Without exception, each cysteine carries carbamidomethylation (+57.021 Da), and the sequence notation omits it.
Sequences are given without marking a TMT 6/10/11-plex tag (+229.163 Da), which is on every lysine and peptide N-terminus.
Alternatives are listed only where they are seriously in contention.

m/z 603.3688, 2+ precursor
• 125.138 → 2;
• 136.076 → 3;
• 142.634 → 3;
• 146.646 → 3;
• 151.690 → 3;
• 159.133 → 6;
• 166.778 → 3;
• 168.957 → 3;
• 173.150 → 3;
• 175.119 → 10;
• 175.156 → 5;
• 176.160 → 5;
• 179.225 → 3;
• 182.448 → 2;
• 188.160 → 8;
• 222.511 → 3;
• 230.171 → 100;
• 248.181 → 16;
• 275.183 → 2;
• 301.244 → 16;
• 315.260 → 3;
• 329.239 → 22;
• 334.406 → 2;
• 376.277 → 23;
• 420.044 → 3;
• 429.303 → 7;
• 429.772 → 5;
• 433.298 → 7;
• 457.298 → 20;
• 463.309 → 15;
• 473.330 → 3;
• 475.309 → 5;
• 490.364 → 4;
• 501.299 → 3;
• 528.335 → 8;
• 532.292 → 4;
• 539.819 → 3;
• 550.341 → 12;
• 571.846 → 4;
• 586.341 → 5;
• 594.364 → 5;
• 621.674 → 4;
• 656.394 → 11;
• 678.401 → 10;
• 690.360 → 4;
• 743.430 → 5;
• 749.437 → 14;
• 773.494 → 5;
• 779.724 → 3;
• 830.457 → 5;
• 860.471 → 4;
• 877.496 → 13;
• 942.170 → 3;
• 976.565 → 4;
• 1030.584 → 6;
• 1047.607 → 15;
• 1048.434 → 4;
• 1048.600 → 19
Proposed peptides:
1. VQAQSSK [99%]
Modified residues: only the fixed ones | Chemical formula: C46[13C]8H94N12[15N]2O16 | Explained intensity: 59% | Bond coverage: 6 of 6 | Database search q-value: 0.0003 | Organism: Mus musculus | Precursor neutral mass: 1204.723 Da | Residues the ladder does not order: none
Fragment ions: 230.171 cleaved tag | 301.244 a1 | 329.239 b1 | 376.277 y1 | 429.303 a2 | 457.298 b2 | 463.309 y2 | 528.335 b3 | 550.341 y3 | 594.364 p-H2O++ | 656.394 b4 | 678.401 y4 | 743.430 b5 | 749.437 y5 | 830.457 b6 | 860.471 y6-NH3 | 877.496 y6

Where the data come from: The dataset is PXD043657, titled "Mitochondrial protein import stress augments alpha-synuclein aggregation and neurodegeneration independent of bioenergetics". The sample comes from Mus musculus. Sample details: material: spinal cord, Triton X-100 insoluble fraction; extract: 0.5% Triton X-100 insoluble fraction. Digestion: trypsin. Acquired on Orbitrap Fusion Lumos.